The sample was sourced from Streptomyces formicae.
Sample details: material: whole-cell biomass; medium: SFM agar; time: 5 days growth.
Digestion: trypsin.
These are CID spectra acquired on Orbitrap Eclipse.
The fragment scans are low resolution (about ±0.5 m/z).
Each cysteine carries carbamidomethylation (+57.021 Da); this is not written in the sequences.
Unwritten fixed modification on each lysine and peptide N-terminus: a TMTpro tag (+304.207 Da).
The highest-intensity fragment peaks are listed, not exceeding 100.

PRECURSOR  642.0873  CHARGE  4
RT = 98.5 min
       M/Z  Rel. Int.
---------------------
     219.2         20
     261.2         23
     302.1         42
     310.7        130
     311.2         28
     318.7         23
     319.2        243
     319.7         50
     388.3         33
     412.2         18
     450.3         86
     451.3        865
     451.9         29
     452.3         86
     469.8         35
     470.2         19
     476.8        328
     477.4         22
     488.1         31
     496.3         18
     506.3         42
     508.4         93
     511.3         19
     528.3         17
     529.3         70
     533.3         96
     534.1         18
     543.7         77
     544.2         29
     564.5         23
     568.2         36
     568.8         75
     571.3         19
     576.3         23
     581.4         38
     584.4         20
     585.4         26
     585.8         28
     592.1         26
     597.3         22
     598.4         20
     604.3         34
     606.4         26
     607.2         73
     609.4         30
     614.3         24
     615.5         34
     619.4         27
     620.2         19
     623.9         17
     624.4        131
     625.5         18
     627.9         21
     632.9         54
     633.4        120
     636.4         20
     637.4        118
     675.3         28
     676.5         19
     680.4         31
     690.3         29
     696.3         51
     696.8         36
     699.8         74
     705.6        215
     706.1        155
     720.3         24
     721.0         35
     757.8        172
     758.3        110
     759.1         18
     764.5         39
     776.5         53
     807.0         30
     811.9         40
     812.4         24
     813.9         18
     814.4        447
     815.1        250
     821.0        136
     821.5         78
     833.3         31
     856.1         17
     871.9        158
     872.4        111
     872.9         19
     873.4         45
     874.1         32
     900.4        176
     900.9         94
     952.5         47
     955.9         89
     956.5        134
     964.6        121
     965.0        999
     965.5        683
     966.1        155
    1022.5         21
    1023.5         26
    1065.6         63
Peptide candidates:
1. SFFTDLAHQYIDGEWK	very likely
Formula: C108[13C]14H175N23[15N]4O33
Theoretical neutral mass: 2564.3197 Da
Share of listed intensity explained: 38%
Bond coverage: 7 of 15
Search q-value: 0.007
Observed mass: 2564.320 Da
Peak assignments: y(1) = 451.3, y(2) = 637.4, y(2)(2+) = 319.2, b(6)(2+) = 508.4, b(10)(2+) = 757.8, b(11)(2+) = 814.4, b(12)(2+) = 871.9, b(13)(2+) = 900.4, b(14)(2+) = 965.0, b(14)-H2O(2+) = 955.9